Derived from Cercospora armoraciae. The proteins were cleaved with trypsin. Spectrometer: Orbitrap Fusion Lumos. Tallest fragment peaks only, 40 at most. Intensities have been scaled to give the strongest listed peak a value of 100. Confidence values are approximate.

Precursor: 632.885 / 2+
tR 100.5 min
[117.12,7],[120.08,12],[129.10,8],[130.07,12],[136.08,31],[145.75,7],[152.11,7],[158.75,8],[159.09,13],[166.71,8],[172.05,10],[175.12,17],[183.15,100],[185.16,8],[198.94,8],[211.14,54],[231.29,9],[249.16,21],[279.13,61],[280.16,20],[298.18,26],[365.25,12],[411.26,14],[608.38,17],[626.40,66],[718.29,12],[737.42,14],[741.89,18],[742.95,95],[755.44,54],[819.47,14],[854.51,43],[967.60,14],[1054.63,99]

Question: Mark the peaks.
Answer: y1 175.12 | a2 183.15 | b2 211.14 | b3-18 280.16 | b3 298.18 | b4 411.26 | y5 626.40 | y6-18 737.42 | y6 755.44 | y7 854.51 | y8 967.60 | y9 1054.63

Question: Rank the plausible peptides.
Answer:
- PLSLVEPQILR [99%]

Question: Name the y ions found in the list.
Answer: y1, y5, y6, y7, y8 and y9.

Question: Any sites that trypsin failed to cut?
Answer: Zero missed sites.

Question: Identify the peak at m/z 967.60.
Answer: The ion y8 gives the peak at m/z 967.60; it corresponds to the last 8 residues (LVEPQILR), charge 1+.

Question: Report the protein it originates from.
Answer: 40S ribosomal protein S16 (CKM354_000100700, A0A9P3F8B5, Cercospora kikuchii), residues 35 to 45.